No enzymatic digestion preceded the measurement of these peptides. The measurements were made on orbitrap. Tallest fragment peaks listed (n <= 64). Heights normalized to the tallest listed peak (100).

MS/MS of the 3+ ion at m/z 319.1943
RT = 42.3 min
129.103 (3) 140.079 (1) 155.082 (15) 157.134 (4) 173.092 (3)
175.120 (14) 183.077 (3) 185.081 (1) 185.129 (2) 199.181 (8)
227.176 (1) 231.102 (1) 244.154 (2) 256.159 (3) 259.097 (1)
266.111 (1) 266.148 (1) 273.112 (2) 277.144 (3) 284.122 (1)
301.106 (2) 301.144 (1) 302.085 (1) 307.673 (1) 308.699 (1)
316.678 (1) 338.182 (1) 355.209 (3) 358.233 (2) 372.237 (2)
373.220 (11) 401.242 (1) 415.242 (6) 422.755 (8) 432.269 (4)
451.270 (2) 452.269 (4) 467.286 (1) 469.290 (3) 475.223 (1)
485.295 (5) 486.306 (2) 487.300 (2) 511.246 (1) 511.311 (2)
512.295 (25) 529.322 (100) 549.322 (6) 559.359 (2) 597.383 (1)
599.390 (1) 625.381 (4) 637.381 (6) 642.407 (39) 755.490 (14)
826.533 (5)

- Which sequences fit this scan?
  EALLPTRR (prob. 0.99)

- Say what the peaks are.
  529.322 [y4] | 642.407 [y5] | 512.295 [y4-NH3] | 755.490 [y6] | 175.120 [y1] | 199.181 [int LL-CO] | 415.242 [y3-NH3] | 826.533 [y7] | 432.269 [y3] | 157.134 [int AL-CO] | 625.381 [y5-NH3] | 183.077 [b2-H2O] | 355.209 [int PTR] | 173.092 [a2] | 256.159 [y4-H2O(2+)] | 185.129 [int AL] | 511.311 [y4-H2O] | 227.176 [int LL]

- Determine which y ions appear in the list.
  y1, y3, y4, y5, y6 and y7.

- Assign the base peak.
  What appears at m/z 529.322 is y4, namely the last 4 residues (PTRR), charge 1+.

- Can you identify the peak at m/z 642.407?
  Peak m/z 642.407 -> y5: the last 5 residues (LPTRR), charge 1+.

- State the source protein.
  RNA helicase aquarius (AQR, O60306), residues 261 to 268.